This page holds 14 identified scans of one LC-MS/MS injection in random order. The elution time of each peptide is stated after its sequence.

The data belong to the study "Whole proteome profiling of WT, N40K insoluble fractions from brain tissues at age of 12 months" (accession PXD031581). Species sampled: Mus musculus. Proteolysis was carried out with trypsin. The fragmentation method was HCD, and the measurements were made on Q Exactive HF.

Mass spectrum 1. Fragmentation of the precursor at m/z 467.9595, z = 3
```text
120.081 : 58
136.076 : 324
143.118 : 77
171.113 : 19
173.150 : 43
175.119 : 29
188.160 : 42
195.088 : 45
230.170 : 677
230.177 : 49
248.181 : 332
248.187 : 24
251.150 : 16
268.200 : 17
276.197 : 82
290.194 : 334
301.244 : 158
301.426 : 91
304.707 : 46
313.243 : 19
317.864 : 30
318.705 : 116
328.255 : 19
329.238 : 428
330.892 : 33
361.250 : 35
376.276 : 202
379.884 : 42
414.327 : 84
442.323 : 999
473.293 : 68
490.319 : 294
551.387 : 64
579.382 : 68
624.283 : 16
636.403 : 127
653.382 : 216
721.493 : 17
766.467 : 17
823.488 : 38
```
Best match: (tmt)-VLHGLYNK(tmt), probability 99%
Ion assignments: 136.08 imm(Y); 143.12 int(GL-CO); 171.11 int(GL); 195.09 int(HG); 230.17 tag ion; 251.15 int(LH); 290.19 b3^2; 301.24 a1; 318.71 b4^2; 329.24 b1; 376.28 y1; 414.33 a2; 442.32 b2; 473.29 y2-NH3; 490.32 y2; 551.39 a3; 579.38 b3; 636.40 b4; 653.38 y3; 766.47 y4; 823.49 y5
Recorded at 42.2 min

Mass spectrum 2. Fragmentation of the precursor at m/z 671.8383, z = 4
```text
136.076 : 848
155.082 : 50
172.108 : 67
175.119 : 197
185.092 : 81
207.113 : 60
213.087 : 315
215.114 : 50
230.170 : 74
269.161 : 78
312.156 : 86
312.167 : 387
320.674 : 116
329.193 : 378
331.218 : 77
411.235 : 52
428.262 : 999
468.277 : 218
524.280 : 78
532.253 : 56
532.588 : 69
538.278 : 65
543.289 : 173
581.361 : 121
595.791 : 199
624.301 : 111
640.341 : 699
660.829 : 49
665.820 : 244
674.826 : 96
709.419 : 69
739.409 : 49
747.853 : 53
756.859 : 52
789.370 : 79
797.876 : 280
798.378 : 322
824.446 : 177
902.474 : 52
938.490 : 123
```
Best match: (tmt)-THIQDNHDGTYTVAYVPDVPGR, probability 99%
Ion assignments: 136.08 imm(Y); 155.08 int(PG); 175.12 y1; 185.09 int(PD-CO); 213.09 int(PD); 215.11 y2-NH3; 230.17 tag ion; 312.16 int(VPD); 312.17 y3-NH3; 320.67 y6^2; 329.19 y3; 331.22 b1; 411.24 y4-NH3; 428.26 y4; 468.28 b2; 538.28 b7^2; 543.29 y5; 581.36 b3; 595.79 b8^2; 624.30 b9^2; 640.34 y6; 665.82 b10-H2O^2; 674.83 b10^2; 709.42 b4; 739.41 y7; 797.88 b12-H2O^2; 798.38 b12-H2O^2 M+1; 824.45 b5; 902.47 y8; 938.49 b6
Recorded at 45.4 min

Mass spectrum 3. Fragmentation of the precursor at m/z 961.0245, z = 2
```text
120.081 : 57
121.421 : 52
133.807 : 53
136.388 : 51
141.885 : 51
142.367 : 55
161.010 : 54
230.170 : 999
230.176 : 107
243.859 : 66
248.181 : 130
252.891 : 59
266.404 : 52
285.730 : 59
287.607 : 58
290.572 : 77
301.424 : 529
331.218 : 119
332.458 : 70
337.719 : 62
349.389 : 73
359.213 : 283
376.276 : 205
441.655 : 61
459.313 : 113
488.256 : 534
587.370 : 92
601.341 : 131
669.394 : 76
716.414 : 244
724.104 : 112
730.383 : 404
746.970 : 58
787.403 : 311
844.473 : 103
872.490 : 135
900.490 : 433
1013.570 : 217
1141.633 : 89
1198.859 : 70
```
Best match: (tmt)-EELEGLIQEQM(ox)K(tmt), probability 99%
Ion assignments: 230.17 tag ion; 331.22 a1; 359.21 b1; 376.28 y1; 459.31 y2-CH4SO; 488.26 b2; 587.37 y3-CH4SO; 601.34 b3; 716.41 y4-CH4SO; 730.38 b4; 787.40 b5; 844.47 y5-CH4SO; 872.49 a6; 900.49 b6; 1013.57 b7; 1141.63 b8
Recorded at 67.4 min

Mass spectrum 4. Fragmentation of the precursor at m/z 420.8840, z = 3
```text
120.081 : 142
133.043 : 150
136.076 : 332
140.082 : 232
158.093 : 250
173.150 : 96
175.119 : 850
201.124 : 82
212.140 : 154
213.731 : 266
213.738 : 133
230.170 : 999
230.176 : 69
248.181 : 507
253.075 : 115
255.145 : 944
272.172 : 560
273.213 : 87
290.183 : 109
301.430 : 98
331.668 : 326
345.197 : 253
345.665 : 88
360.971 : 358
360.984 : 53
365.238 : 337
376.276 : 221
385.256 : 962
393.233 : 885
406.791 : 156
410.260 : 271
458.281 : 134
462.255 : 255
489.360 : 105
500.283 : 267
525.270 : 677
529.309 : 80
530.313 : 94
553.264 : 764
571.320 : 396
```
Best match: (tmt)-YC(cam)HADIPR, probability 99%
Ion assignments: 133.04 imm(C(cam)); 136.08 imm(Y); 158.09 y1-NH3; 175.12 y1; 230.17 tag ion; 255.15 y2-NH3; 272.17 y2; 345.67 b3^2; 365.24 a1; 385.26 y3; 393.23 b1; 500.28 y4; 525.27 a2; 553.26 b2; 571.32 y5
Recorded at 24.0 min

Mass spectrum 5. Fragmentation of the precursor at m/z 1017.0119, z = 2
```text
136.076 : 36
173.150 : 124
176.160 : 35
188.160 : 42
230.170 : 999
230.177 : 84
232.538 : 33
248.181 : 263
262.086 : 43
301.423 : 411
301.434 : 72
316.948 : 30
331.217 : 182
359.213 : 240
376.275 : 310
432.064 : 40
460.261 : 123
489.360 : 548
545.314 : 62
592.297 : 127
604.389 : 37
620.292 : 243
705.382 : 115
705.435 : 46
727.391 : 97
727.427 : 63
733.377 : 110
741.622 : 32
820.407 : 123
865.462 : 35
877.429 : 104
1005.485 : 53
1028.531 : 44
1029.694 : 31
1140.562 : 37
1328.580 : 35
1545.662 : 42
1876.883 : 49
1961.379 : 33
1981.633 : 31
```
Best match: (tmt)-ETC(cam)LSGQYC(cam)TDIK(tmt), probability 99%
Ion assignments: 136.08 imm(Y); 230.17 tag ion; 262.09 int(TC(cam)); 331.22 a1; 359.21 b1; 376.28 y1; 460.26 b2; 489.36 y2; 592.30 a3; 604.39 y3; 620.29 b3; 705.38 a4; 705.44 y4; 733.38 b4; 820.41 b5; 865.46 y5; 877.43 b6; 1005.49 b7; 1028.53 y6; 1328.58 b9
Recorded at 45.6 min

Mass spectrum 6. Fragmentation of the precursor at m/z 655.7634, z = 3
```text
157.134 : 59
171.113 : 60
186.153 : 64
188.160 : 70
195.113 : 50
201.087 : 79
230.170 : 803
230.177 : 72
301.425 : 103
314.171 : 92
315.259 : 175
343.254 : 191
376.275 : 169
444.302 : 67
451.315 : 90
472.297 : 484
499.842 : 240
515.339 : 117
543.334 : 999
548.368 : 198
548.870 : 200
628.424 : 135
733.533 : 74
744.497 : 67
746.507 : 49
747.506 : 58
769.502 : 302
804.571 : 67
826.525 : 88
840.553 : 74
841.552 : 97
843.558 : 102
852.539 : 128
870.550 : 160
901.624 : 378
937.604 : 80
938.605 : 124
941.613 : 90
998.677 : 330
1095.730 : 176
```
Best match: (tmt)-LEAIITPPPAK(tmt)K(tmt), probability 99%
Ion assignments: 195.11 int(PP); 201.09 int(EA); 230.17 tag ion; 314.17 int(EAI); 315.26 a1; 343.25 b1; 376.28 y1; 444.30 a2; 451.32 y4^2; 472.30 b2; 499.84 y5^2; 515.34 a3; 543.33 b3; 548.37 y6^2; 548.87 y6^2 M+1; 733.53 y2; 769.50 b5; 804.57 y3; 852.54 b6-H2O; 870.55 b6; 901.62 y4; 998.68 y5; 1095.73 y6
Recorded at 70.5 min

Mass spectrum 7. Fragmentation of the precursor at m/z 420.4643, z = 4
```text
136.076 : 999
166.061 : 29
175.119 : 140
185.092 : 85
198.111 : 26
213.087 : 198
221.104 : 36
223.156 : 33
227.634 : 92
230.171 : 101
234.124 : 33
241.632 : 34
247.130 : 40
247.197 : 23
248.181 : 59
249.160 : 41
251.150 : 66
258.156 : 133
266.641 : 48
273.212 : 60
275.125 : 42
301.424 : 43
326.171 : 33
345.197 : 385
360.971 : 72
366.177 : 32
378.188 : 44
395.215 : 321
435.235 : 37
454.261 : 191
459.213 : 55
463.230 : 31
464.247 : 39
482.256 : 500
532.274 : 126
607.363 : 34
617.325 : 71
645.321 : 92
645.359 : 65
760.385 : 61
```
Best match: (tmt)-DHYLPDLHHM(ox)R, probability 98%
Ion assignments: 136.08 imm(Y); 175.12 y1; 185.09 int(PD-CO); 213.09 int(PD); 223.16 int(LH-CO); 230.17 tag ion; 241.63 b2^2; 247.13 int(HH-CO); 251.15 int(LH); 258.16 y2-CH4SO; 275.13 int(HH); 326.17 int(LPD); 345.20 b1; 366.18 int(DLH); 395.22 y3-CH4SO; 454.26 a2; 459.21 y3; 463.23 int(PDLH); 464.25 b2-H2O; 482.26 b2; 532.27 y4-CH4SO; 617.33 a3; 645.32 b3; 645.36 y5-CH4SO; 760.39 y6-CH4SO
Recorded at 25.7 min

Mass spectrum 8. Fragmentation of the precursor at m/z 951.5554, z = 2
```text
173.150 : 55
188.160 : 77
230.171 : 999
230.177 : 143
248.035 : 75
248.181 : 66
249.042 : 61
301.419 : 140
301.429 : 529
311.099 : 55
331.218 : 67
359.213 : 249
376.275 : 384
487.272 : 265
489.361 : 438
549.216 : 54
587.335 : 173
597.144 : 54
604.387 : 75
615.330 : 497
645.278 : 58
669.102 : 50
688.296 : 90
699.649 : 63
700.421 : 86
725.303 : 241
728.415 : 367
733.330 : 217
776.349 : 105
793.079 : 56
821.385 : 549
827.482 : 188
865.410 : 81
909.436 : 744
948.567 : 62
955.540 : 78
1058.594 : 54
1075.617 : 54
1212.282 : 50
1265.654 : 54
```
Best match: (tmt)-EQQLVQLETDLK(tmt), probability 99%
Ion assignments: 230.17 tag ion; 331.22 a1; 359.21 b1; 376.28 y1; 487.27 b2; 489.36 y2; 587.34 a3; 604.39 y3; 615.33 b3; 700.42 a4; 728.42 b4; 827.48 b5; 955.54 b6; 1058.59 y7-NH3; 1075.62 y7
Recorded at 84.5 min

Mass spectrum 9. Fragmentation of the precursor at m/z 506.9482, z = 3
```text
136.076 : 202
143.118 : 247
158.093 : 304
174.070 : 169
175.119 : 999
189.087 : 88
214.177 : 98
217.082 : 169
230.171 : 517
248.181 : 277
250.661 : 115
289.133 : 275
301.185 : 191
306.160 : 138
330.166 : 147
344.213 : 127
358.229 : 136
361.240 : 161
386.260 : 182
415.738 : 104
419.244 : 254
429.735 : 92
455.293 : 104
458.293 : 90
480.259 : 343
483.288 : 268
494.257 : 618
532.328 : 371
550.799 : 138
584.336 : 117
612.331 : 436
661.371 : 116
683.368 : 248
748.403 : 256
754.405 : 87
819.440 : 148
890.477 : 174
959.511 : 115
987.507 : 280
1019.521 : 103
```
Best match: (tmt)-NREAASELLMR, probability 99%
Ion assignments: 158.09 y1-NH3; 175.12 y1; 189.09 int(SE-CO); 217.08 int(SE); 230.17 tag ion; 250.66 b2^2; 289.13 y2-NH3; 306.16 y2; 330.17 int(SEL); 344.21 b1; 419.24 y3; 429.74 b6^2; 483.29 b2-NH3; 494.26 b7^2; 532.33 y4; 550.80 b8^2; 612.33 b3-NH3; 661.37 y5; 683.37 b4-NH3; 748.40 y6; 754.41 b5-NH3; 819.44 y7; 890.48 y8; 959.51 a7; 987.51 b7; 1019.52 y9
Recorded at 34.7 min

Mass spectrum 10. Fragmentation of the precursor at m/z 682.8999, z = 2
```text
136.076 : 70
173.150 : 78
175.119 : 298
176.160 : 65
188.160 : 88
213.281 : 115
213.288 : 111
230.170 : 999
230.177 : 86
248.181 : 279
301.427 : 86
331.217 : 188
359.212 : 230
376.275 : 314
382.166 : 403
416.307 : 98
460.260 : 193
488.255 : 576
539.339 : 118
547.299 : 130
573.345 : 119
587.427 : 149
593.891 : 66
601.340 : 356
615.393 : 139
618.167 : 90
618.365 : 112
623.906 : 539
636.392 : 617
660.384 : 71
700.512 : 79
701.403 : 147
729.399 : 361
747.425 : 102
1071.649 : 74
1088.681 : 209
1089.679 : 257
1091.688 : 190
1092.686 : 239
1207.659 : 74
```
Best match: (tmt)-EELQPYK(tmt), probability 99%
Ion assignments: 136.08 imm(Y); 230.17 tag ion; 331.22 a1; 359.21 b1; 376.28 y1; 460.26 a2; 488.26 b2; 539.34 y2; 573.35 a3; 601.34 b3; 636.39 y3; 701.40 a4; 729.40 b4; 747.43 y4-NH3
Recorded at 36.7 min

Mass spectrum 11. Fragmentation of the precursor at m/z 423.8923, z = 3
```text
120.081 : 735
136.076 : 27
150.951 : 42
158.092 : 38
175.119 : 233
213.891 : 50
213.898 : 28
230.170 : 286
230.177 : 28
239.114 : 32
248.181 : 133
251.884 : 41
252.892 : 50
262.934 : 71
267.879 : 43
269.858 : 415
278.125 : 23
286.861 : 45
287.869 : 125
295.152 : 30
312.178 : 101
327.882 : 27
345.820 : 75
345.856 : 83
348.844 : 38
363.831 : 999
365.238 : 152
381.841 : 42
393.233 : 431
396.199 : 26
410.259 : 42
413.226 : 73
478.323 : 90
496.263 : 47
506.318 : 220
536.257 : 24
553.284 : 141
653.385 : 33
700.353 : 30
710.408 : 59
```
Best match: (tmt)-YIFGM(ox)THR, probability 99%
Ion assignments: 120.08 imm(F); 136.08 imm(Y); 158.09 y1-NH3; 175.12 y1; 230.17 tag ion; 239.11 int(TH); 295.15 y2-NH3; 312.18 y2; 365.24 a1; 393.23 b1; 396.20 y3-NH3; 413.23 y3; 478.32 a2; 496.26 y4-CH4SO; 506.32 b2; 553.28 y5-CH4SO; 653.39 b3; 700.35 y6-CH4SO; 710.41 b4
Recorded at 33.3 min

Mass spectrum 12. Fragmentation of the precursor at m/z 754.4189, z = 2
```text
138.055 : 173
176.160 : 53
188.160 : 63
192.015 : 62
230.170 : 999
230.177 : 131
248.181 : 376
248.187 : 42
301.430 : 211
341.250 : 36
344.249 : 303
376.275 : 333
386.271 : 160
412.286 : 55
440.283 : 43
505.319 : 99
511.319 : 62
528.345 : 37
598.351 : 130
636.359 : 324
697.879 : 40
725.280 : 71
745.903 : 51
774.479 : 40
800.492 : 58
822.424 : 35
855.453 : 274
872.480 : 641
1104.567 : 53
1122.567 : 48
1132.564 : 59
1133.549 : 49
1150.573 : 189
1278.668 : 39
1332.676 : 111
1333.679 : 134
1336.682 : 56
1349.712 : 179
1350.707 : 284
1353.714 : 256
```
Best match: (tmt)-RAASAADMEK(tmt), probability 99%
Ion assignments: 230.17 tag ion; 376.28 y1; 386.27 b1; 440.28 b2-NH3; 505.32 y2; 511.32 b3-NH3; 528.35 b3; 598.35 b4-NH3; 636.36 y3; 745.90 parent-NH3^2; 822.42 y5; 855.45 b7-NH3; 872.48 b7; 1104.57 a9; 1122.57 y9; 1132.56 b9
Recorded at 22.5 min

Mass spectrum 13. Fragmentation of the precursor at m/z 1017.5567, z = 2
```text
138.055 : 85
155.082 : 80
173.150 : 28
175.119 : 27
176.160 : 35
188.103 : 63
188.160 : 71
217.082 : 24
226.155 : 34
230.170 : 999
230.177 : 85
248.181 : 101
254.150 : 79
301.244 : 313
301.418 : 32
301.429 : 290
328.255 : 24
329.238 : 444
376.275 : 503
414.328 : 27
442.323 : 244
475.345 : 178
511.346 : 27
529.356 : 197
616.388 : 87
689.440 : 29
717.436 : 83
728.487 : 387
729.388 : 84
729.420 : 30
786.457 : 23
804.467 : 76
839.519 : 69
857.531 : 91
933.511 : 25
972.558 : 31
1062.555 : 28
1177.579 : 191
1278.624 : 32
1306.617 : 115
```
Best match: (tmt)-VLSSTSEEDEPGVVK(tmt), probability 99%
Ion assignments: 155.08 int(PG); 217.08 int(SE); 230.17 tag ion; 254.15 int(PGV); 301.24 a1; 329.24 b1; 376.28 y1; 414.33 a2; 442.32 b2; 475.35 y2; 511.35 b3-H2O; 529.36 b3; 616.39 b4; 689.44 a5; 717.44 b5; 728.49 y5; 786.46 b6-H2O; 804.47 b6; 839.52 y6-H2O; 857.53 y6; 933.51 b7; 972.56 y7; 1062.56 b8; 1177.58 b9; 1278.62 a10; 1306.62 b10
Recorded at 47.5 min

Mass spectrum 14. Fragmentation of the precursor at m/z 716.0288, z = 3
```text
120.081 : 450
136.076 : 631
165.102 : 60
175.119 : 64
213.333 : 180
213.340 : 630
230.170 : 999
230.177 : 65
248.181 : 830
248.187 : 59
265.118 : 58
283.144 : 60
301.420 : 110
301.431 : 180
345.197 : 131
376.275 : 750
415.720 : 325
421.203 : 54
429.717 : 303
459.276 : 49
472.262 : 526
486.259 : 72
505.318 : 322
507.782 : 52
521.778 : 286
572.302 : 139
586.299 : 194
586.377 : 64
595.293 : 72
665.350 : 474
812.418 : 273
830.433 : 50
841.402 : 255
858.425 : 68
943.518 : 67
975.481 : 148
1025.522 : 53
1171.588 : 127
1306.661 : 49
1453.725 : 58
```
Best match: (tmt)-DRENNIAEYFC(cam)EK(tmt), probability 99%
Ion assignments: 120.08 imm(F); 136.08 imm(Y); 230.17 tag ion; 345.20 b1; 376.28 y1; 421.20 b5-NH3^2; 429.72 b5^2; 486.26 b6^2; 505.32 y2; 521.78 b7^2; 586.30 b8^2; 665.35 y3; 812.42 y4; 830.43 a5; 841.40 b5-NH3; 858.43 b5; 975.48 y5; 1025.52 b7-NH3; 1171.59 b8
Recorded at 55.8 min